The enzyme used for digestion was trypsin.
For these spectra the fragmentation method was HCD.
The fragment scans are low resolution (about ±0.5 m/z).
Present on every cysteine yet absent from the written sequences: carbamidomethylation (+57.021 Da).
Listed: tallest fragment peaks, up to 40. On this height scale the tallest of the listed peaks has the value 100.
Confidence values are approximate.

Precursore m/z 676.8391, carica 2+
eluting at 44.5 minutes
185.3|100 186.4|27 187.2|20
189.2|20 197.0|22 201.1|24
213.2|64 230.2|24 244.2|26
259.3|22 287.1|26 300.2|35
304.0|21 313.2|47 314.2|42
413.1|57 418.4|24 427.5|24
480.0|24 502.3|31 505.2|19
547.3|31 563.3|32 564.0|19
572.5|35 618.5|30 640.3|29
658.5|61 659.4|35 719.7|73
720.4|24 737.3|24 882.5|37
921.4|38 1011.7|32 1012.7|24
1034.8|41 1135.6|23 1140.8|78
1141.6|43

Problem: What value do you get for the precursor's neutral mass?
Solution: 1351.664 Da, from (m/z − 1.00728) × 2.

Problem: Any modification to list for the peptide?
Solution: None.

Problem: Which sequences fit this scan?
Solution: IVEEYTAESGVR
Assignment confidence: 99%
Lower-ranked matches: n/a

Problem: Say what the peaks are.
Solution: 418.4 y4+ | 547.3 y5+ | 618.5 y6+ | 719.7 y7+ | 882.5 y8+ | 1011.7 y9+ | 1140.8 y10+ | 213.2 b2+ | 313.2 y3-H2O+ | 185.3 a2+ | 1012.7 y9+ isotope | 1141.6 y10+ isotope